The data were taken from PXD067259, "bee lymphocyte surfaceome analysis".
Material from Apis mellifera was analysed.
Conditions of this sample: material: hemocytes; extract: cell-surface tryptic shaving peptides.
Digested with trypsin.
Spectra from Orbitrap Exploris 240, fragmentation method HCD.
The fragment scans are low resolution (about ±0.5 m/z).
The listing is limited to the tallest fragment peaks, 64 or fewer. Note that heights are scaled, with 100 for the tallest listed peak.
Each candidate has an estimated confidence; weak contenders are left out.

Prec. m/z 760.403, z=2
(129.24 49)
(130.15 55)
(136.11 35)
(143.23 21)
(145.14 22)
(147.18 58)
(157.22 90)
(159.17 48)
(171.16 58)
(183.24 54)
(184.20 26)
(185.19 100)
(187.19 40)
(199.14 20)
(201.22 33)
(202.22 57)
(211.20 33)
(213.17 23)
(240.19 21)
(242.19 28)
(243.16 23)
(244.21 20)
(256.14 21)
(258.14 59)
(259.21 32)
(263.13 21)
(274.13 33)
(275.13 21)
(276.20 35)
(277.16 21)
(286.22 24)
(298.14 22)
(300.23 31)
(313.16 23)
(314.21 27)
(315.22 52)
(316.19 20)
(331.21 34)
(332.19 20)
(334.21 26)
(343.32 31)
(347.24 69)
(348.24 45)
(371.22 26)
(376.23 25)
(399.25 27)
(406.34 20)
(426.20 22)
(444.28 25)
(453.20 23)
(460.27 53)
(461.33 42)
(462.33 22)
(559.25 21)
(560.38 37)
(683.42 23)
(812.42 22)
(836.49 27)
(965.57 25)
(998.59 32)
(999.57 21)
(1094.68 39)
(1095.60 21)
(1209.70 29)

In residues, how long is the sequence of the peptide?
Peptide length = 14 residues.

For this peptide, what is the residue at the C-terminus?
Lysine [K].

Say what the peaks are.
147.18 = y1, 276.20 = y2, 347.24 = y3, 460.27 = y4, 559.25 = y5, 171.16 = b2, 258.14 = b3, 315.22 = b4, 444.28 = b5, 129.24 = y1-H2O, 240.19 = b3-H2O, 298.14 = b4-NH3, 426.20 = b5-H2O, 143.23 = a2

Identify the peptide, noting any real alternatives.
#1 IGSGELQEFVIAEK	0.99

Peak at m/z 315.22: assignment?
The ion observed at m/z 315.22 is b4. It represents the first 4 residues (IGSG), charge 1+.

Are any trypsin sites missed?
No site was missed.

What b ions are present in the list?
b2, b3, b4 and b5.